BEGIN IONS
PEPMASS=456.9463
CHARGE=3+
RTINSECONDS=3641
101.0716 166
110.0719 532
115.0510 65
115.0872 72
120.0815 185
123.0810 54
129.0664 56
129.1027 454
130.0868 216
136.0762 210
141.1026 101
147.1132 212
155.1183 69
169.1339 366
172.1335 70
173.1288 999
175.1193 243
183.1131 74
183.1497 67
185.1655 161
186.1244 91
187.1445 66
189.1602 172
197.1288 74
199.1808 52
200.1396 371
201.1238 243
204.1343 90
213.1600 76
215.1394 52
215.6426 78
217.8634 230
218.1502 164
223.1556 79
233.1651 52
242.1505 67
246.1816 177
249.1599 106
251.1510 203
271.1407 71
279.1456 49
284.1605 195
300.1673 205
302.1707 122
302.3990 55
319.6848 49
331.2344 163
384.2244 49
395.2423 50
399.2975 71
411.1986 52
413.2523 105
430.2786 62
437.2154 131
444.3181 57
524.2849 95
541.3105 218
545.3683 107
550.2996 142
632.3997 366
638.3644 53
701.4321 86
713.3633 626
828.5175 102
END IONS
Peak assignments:
* 147.1132 = y(1)
* 218.1502 = y(2)
* 331.2344 = y(3)
* 444.3181 = y(4)
* 545.3683 = y(5)
* 632.3997 = y(6)
* 828.5175 = y(8)
* 300.1673 = b(2)
* 413.2523 = b(3)
* 541.3105 = b(4)
* 638.3644 = b(5)
* 319.6848 = b(5)++
* 129.1027 = y(1)-H2O
* 130.0868 = y(1)-NH3
* 200.1396 = y(2)-H2O
* 201.1238 = y(2)-NH3
* 395.2423 = b(3)-H2O
* 524.2849 = b(4)-NH3
* 284.1605 = internal PVS
* 302.1707 = internal STI
* 101.0716 = imm. Q
Top hit: GK(+114.04)LQPVSTILAK
Confidence: secure, 99%
Mods: a diglycine remnant of ubiquitin on K2
Elemental formula: C61H109N17O18
Calculated monoisotopic mass: 1367.8136 Da
Error: +2.5 ppm
Share of listed intensity explained: 37%
Source protein: Probable helicase with zinc finger domain (HELZ, P42694)
Species: Homo sapiens
Precursor neutral mass: 1367.817 Da
Residues the ladder does not order: G1-K2

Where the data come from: Taxon: Homo sapiens. The sample: strain: U2OS; material: cells; treatment: MG132 (proteasome inhibitor); dose: 10 µM; time: 4 h; medium: DMEM with 10% fetal bovine serum; extract: diGly (K-ε-GG) antibody enrichment; fraction: pool P1. The proteins had been digested by trypsin. Mass spectrometer: Q Exactive. Fragmentation method: HCD.